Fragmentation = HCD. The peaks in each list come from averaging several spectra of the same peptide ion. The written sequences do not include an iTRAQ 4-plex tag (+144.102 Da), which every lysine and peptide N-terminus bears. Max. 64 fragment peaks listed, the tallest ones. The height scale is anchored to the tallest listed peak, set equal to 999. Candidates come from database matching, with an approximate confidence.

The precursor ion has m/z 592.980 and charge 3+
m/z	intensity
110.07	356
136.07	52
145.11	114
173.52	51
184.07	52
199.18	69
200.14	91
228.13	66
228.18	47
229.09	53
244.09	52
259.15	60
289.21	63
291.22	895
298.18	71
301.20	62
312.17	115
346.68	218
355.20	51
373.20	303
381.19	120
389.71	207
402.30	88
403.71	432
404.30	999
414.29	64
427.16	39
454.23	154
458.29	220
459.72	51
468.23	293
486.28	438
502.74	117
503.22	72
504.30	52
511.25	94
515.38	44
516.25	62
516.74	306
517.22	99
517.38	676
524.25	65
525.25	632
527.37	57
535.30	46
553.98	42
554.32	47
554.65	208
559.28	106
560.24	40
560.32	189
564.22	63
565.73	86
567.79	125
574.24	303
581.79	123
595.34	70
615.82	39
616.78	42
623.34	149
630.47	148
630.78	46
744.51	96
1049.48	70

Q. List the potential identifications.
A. NNIHS[+79.9663]NENIIIK
Assignment confidence: confident
Other possibilities: none in contention

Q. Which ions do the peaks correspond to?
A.
404.30	y2
291.22	y1
517.38	y3
525.25	b8-H3PO4++
486.28	b3
403.71	b6-H3PO4++
110.07	immonium H
574.24	b8++
373.20	b2
468.23	b7-H3PO4++
458.29	a3
346.68	b5-H3PO4++
560.32	p-H3PO4+++
623.34	b4
630.47	y4
581.79	b9-H3PO4++
312.17	b4++
145.11	intact tag
517.22	b7++
744.51	y5
200.14	internal NI-CO
565.73	b8-NH3++
595.34	a4
1049.48	b8-H3PO4
228.13	internal NI
259.15	b1
244.09	internal NE
630.78	b9++

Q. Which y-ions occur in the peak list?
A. y1, y2, y3, y4 and y5.

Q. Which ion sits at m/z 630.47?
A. It is y4 at m/z 630.47: the last 4 residues (IIIK), charge 1+.